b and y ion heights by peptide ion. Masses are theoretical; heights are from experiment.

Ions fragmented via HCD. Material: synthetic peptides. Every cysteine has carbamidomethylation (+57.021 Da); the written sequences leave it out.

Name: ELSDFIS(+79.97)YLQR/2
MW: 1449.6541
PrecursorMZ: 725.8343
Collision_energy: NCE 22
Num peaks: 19
175.119 25 y1
243.134 19 b2
303.178 32 y2
330.166 6 b3
416.262 20 y3
445.193 10 b4
503.742 8 y7²⁺
561.255 6 y8²⁺
579.325 16 y4
592.261 20 b5
604.771 27 y9²⁺
661.313 6 y10²⁺
705.345 20 b6
746.323 100 y5
859.407 35 y6
1006.476 22 y7
1121.503 15 y8
1208.535 42 y9
1276.550 5 b10

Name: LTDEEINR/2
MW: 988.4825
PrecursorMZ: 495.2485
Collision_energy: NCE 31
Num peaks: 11
175.119 13 y1
215.139 24 b2
289.162 9 y2
330.166 3 b3
402.246 14 y3
438.707 3 y7²⁺
459.209 3 b4
531.289 22 y4
660.331 31 y5
775.358 100 y6
876.406 48 y7

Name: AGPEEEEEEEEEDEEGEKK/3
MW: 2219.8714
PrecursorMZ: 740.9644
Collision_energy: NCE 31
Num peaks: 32
129.066 15 b2
147.113 15 y1
226.119 11 b3
275.208 33 y2
355.161 11 b4
360.182 11 y6²⁺
417.696 11 y7²⁺
461.272 30 y4
482.217 11 y8²⁺
484.204 7 b5
546.738 15 y9²⁺
590.314 22 y5
611.260 11 y10²⁺
613.246 4 b6
675.781 15 y11²⁺
719.357 26 y6
740.302 22 y12²⁺
742.289 7 b7
804.823 37 y13²⁺
834.384 41 y7
869.345 67 y14²⁺
871.332 7 b8
933.866 100 y15²⁺
963.427 41 y8
998.387 67 y16²⁺
1000.374 7 b9
1046.914 37 y17²⁺
1075.424 15 y18²⁺
1092.469 30 y9
1129.417 4 b10
1221.512 22 y10
1350.554 11 y11

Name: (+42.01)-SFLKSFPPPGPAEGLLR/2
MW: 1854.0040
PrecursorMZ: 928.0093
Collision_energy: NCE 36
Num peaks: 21
175.119 9 y1
277.118 15 b2
288.203 1 y2
390.202 13 b3
455.261 4 y9²⁺
458.309 11 y4
503.788 12 y10²⁺
518.297 2 b4
552.314 7 y11²⁺
605.329 13 b5
658.388 1 y6
733.412 2 y14²⁺
752.398 4 b6
755.441 3 y7
812.462 4 y8
909.515 13 y9
1006.568 24 y10
1103.621 100 y11
1250.689 13 y12
1337.721 22 y13
1465.816 5 y14

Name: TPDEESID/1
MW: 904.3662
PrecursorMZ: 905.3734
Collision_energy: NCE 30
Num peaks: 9
199.108 23 b2
247.129 7 y2
314.135 52 b3
334.161 3 y3
443.177 91 b4
572.220 100 b5
659.252 70 b6
772.336 16 b7
804.326 17 y7

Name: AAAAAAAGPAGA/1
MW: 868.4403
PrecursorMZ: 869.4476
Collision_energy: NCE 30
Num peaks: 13
143.081 5 b2
214.119 17 b3
285.156 43 b4
315.166 60 y4
356.193 75 b5
372.188 60 y5
427.230 100 b6
443.225 41 y6
498.267 26 b7
514.262 21 y7
555.289 18 b8
585.299 14 y8
652.341 9 b9